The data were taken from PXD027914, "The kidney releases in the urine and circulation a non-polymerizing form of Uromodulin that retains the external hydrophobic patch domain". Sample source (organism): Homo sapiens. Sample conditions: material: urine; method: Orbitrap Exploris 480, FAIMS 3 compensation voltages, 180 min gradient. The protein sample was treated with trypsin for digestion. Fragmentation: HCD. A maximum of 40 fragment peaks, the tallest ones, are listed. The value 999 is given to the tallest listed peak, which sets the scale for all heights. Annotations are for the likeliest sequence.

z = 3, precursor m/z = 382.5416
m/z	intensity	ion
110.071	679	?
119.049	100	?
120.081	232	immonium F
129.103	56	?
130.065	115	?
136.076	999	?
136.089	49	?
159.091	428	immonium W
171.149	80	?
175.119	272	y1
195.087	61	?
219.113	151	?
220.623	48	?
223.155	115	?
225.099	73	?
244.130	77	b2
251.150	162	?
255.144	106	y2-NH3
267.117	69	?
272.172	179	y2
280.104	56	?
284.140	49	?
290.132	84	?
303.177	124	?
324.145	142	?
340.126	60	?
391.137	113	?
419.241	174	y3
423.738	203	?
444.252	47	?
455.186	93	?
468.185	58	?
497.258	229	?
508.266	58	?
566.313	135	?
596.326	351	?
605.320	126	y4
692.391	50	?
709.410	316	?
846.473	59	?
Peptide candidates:
1. KDTVPWFPR (very high)
Molecular formula: C55H80N14O13
Monoisotopic mass: 1144.6029 Da
Mass error: +0.0 ppm
Bonds covered: 5 of 8
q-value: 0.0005
Source protein: Phenylalanine-4-hydroxylase (PAH, P00439)
Location: 115-123
Precursor neutral mass: 1144.603 Da
Probable co-eluting peptide: DSHAGLYMWHLVGHQR, 5+, precursor 382.19. Ions: 303.177 y2, 340.126 b3, 468.185 b5, 497.258 y4, 596.326 y5, 709.410 y6, 846.473 y7